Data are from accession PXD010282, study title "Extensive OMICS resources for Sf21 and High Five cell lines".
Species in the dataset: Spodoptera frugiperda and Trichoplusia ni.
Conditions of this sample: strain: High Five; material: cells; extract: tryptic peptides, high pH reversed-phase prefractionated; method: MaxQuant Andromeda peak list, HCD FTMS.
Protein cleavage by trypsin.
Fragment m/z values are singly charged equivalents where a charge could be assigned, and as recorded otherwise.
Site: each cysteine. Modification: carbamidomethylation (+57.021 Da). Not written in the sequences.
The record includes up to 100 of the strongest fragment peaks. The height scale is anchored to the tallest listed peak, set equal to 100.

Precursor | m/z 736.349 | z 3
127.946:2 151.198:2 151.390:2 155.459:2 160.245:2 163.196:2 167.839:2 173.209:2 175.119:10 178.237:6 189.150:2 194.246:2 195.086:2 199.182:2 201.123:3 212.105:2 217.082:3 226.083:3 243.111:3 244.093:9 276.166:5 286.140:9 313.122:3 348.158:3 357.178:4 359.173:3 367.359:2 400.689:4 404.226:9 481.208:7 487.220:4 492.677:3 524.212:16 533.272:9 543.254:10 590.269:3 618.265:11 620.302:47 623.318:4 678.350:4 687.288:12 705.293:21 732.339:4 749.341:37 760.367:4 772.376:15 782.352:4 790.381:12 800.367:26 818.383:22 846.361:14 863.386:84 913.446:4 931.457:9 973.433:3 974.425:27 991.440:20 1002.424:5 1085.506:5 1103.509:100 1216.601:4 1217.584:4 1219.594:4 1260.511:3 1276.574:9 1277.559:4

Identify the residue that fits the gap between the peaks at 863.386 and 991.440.
The peaks are 128.054 apart, matching glutamine (Q) with residue mass 128.059.

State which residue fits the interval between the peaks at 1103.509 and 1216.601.
Taking the difference yields 113.092, in agreement with leucine or isoleucine (L/I), residue mass 113.084.

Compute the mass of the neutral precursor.
Computed: 2206.025 Da. Method: (m/z − 1.00728) × 3.

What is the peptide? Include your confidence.
- EDVHHSIIGDLQNESEQTR: 99%

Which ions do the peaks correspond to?
1103.509	b10
863.386	y7
620.302	y5
749.341	y6
974.425	y8-NH3
800.367	b7-H2O
818.383	b7
705.293	b6
991.440	y8
846.361	y7-NH3
790.381	a7
687.288	b6-H2O
618.265	b5
175.119	y1
543.254	b10-H2O 2+
1276.574	y11
931.457	b8
533.272	y4
286.140	internal IGD
404.226	y3
244.093	internal NE
481.208	b4
1085.506	b10-H2O
276.166	y2
357.178	internal DLQ
913.446	b8-H2O
487.220	y8-H2O 2+
1216.601	b11
400.689	b7-H2O 2+
973.433	y8-H2O
590.269	a5
226.083	internal NE-H2O
217.082	a2
201.123	internal SI
243.111	internal QN

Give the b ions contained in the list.
b4, b5, b6, b7, b8, b10 and b11.